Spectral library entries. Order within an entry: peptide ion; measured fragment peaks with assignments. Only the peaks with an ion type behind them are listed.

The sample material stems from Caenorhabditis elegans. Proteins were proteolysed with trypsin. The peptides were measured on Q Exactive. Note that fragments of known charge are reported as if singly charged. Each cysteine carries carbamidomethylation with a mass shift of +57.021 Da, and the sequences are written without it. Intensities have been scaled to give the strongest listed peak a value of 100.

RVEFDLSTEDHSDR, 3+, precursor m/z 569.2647
175.119 42 y1
257.622 5 y4++
377.179 9 y3
385.220 10 b3
473.698 4 y8++
514.237 46 y4
532.290 4 b4
563.261 6 p-H2O+++
629.259 17 y5
647.314 100 b5
758.310 20 y6
760.401 21 b6
829.422 8 b7-H2O
847.437 6 b7
859.353 19 y7
930.461 4 b8-H2O
946.394 7 y8
Assignment confidence: 0.99

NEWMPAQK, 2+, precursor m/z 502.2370
147.113 20 y1
159.091 30 Imm-W
216.097 41 a2
226.082 15 b2-H2O
227.065 6 b2-NH3
244.093 26 b2
258.146 10 y2-NH3
275.173 7 y2
297.155 26 internal PAQ
346.208 5 y3
372.179 3 y6-NH3++
426.233 3 y4-NH3
430.173 11 b3
443.261 100 y4
574.299 29 y5
760.381 22 y6
Assignment confidence: 0.99

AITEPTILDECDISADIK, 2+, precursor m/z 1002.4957
147.112 6 y1
157.133 47 a2
181.097 14 internal PT-H2O
185.129 38 b2
199.107 9 internal PT
213.087 5 internal TE-H2O
231.097 19 internal TE
260.197 20 y2
268.166 36 b3-H2O
286.177 22 b3
294.181 7 internal PTI-H2O
312.190 7 internal PTI
328.147 3 internal TEP
397.209 23 b4-H2O
415.214 4 b4
425.278 5 internal PTIL
446.261 5 y4
533.292 35 y5
540.300 4 internal PTILD
921.438 4 y8
1050.465 9 y9
1278.585 100 y11
Assignment confidence: 0.99